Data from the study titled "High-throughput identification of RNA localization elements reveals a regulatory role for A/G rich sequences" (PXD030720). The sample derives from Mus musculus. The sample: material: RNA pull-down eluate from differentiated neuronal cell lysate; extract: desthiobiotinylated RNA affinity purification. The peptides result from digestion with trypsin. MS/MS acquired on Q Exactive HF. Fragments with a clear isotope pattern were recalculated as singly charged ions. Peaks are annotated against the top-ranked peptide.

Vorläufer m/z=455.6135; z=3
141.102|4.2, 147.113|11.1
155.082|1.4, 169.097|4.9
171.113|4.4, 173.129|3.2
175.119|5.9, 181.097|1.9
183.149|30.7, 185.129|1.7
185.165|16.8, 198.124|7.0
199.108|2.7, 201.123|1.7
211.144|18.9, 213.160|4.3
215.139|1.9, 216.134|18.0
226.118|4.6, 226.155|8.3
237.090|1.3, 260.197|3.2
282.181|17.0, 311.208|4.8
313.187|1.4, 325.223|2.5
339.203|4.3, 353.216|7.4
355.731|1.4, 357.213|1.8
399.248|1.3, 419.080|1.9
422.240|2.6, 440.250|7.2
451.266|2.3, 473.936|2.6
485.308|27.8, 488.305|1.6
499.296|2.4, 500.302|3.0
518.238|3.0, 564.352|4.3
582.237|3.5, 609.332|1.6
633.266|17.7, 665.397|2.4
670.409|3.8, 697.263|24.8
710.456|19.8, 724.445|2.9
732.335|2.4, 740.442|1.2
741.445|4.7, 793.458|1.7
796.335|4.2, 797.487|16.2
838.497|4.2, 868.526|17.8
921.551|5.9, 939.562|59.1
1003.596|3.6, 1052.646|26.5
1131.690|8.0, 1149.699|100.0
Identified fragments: 147.113 (y1), 260.197 (y2), 485.308 (y5), 710.456 (y7), 355.731 (y7^2), 797.487 (y8), 399.248 (y8^2), 868.526 (y9), 939.562 (y10), 1052.646 (y11), 1149.699 (y12), 216.134 (b2), 313.187 (b3), 921.551 (y10-18), 1131.690 (y12-18), 198.124 (b2-18), 199.108 (b2-17), 155.082 (PG internal), 183.149 (PL-28 internal), 185.129 (LA internal), 211.144 (PL internal), 226.118 (PGA internal), 226.155 (KP internal), 282.181 (PLA internal), 339.203 (PGAL internal), 353.216 (PLAA internal), 440.250 (PLAAS internal), 451.266 (PKPGA internal), 564.352 (PKPGAL internal)
Likeliest peptide: SKPLAASPKPGALK (0.99)
Modifications: none
Elemental formula: C62H109N17O17
Theoretical neutral mass: 1363.8187 Da
Matched intensity: 74%
Backbone bonds with an ion: 9 of 13
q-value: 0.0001
Residues whose order the peaks leave open: S1-K2, P8-K9, P10-A12